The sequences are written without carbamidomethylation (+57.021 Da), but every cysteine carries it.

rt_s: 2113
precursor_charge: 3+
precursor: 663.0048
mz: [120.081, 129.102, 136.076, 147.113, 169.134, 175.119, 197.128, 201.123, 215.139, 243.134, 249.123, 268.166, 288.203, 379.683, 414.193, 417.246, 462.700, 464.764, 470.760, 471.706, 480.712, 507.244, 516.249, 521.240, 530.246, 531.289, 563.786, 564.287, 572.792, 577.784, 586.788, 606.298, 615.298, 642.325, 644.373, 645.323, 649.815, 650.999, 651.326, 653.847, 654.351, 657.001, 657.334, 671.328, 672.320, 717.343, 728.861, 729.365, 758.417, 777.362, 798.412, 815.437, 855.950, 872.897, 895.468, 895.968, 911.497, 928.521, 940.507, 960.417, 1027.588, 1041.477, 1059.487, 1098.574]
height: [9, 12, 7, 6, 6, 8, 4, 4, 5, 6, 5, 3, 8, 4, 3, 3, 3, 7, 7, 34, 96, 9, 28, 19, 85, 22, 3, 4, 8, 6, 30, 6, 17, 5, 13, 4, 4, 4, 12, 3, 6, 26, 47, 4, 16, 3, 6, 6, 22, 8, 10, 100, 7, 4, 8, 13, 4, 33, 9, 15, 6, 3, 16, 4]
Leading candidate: EFTRHSSDVLGNLNELR - 99%
Modified residues: none
Chemical formula: C84H135N27O29
Theoretical neutral mass: 1985.9919 Da
Matched intensity: 79%
Bond coverage: 12 of 16
Precursor neutral mass: 1985.993 Da
Order not shown by the fragments: E1-F2, T3-H5, S7-D8
Labelled peaks:
- y1, 175.119
- y2, 288.203
- y3, 417.246
- y4, 531.289
- y5, 644.373
- y6, 758.417
- y7, 815.437
- y8, 928.521
- y8++, 464.764
- y9, 1027.588
- y15++, 855.950
- b5, 671.328
- b6++, 379.683
- b8, 960.417
- b8++, 480.712
- b9, 1059.487
- b9++, 530.246
- b10++, 586.788
- b11++, 615.298
- b12++, 672.320
- b13++, 728.861
- y7-NH3, 798.412
- y8-NH3, 911.497
- b7-H2O++, 414.193
- b8-H2O++, 471.706
- b9-H2O, 1041.477
- b9-H2O++, 521.240
- b10-H2O++, 577.784
- b11-H2O++, 606.298
- a2, 249.123
- parent-H2O+++, 657.001
- parent-NH3+++, 657.334
- int EL-CO, 215.139
- int EL, 243.134
- imm(F), 120.081
- b13++ isotope, 729.365

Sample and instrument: The sample: run type: standard. The fragments were produced by HCD. No biological sample was used; the peptides were synthesised.